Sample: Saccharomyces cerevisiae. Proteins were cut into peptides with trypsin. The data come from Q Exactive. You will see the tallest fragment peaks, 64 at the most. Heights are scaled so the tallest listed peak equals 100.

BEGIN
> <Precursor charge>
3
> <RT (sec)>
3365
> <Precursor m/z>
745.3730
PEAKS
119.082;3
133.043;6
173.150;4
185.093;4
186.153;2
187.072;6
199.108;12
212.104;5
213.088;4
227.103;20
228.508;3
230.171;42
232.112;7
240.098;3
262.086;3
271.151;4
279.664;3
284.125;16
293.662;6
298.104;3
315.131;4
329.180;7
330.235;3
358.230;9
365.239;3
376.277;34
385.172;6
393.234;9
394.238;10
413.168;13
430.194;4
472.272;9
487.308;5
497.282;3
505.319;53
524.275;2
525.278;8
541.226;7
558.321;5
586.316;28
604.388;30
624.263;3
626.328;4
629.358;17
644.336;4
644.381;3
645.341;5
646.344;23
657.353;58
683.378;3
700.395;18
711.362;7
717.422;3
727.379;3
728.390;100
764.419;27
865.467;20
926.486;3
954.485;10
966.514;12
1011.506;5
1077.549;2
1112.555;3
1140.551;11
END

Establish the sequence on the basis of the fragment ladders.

The neutral mass is 2233.097 Da for the 3+ precursor at m/z 745.3730.

y series, read from the C-terminus, beginning at water plus a proton (19.018):
y1 376.277: +357.259 = K(+229.16)
y2 505.319: +129.042 = E
y3 604.388: +99.069 = V
y4 764.419: +160.031 = C(+57.02)
y5 865.467: +101.048 = T
y6 966.514: +101.047 = T
From the final y ion to the whole peptide (MH+): 1267.59 = an unresolved gap

Starting from a proton (1.007), the b series reads from the N-terminus:
b1 358.230: +357.223 = Q with the terminal +229.16
b2 472.272: +114.042 = N
b3 586.316: +114.044 = N
b4 657.353: +71.037 = A
b5 728.390: +71.037 = A
b7 954.485: +226.095 = possibly E + P
b8 1011.506: +57.021 = G
b9 1140.551: +129.045 = E

The complement of y 966.514 lies 128.05 from b 1140.551: Q

Combined: [TMT6plex]-QNNAA[gap 226.095]GEQTTC[Carbamidomethyl]VEK[TMT6plex]. These steps give only the mass of each gap.

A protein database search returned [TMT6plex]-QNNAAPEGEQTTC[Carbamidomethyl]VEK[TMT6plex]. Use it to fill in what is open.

Gap 226.095 -> PE (226.095)
Whole peptide: calculated 2233.105 Da, measured 2233.097.

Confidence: secure
What each peak is: b5 (728.390); b4 (657.353); y2 (505.319); tag ion (230.171); y1 (376.277); y3 (604.388); b3 (586.316); y4 (764.419); int. PE (227.103); y5 (865.467); a5 (700.395); a4 (629.358); int. PEG (284.125); int. PEGE (413.168); y6 (966.514); int. PE-CO (199.108); b9 (1140.551); b7 (954.485); b1 (358.230); b2 (472.272); int. PEGEQ (541.226); b5-NH3 (711.362); int. EG (187.072); imm(C(cam)) (133.043); b8 (1011.506); a3 (558.321); y2-H2O (487.308); int. GEQ (315.131); int. TC[Carbamidomethyl] (262.086); a1 (330.235); a7 (926.486); a9 (1112.555); y7-NH3 (1077.549)